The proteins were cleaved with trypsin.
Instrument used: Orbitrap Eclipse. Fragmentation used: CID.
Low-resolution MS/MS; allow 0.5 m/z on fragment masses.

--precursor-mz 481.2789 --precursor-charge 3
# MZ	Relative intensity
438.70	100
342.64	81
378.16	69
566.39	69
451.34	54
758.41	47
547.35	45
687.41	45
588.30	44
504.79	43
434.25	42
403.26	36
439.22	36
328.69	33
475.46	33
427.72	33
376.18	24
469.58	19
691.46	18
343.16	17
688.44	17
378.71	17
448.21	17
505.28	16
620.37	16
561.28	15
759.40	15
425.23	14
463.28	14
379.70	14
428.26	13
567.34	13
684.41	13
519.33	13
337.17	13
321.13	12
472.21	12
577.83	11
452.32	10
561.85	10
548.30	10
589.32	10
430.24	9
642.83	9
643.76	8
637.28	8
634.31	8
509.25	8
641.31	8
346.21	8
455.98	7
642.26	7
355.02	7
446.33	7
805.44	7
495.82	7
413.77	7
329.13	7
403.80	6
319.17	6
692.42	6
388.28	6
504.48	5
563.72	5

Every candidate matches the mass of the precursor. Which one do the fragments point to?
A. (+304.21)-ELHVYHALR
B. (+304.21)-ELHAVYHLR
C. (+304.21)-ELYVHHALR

Option B, (+304.21)-ELHAVYHLR.

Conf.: firm
Matched peaks: b3²⁺ 342.64 | b4²⁺ 378.16 | y3 425.23 | b5²⁺ 427.72 | b1 434.25 | y7²⁺ 448.21 | prec-H2O³⁺ 475.46 | y8²⁺ 504.79 | b6²⁺ 509.25 | a2 519.33 | b2 547.35 | b2+i 548.30 | b7²⁺ 577.83 | y4 588.30 | y4+i 589.32 | b8²⁺ 634.31 | b3 684.41 | y5 687.41 | y5+i 688.44 | y6 758.41 | y6+i 759.40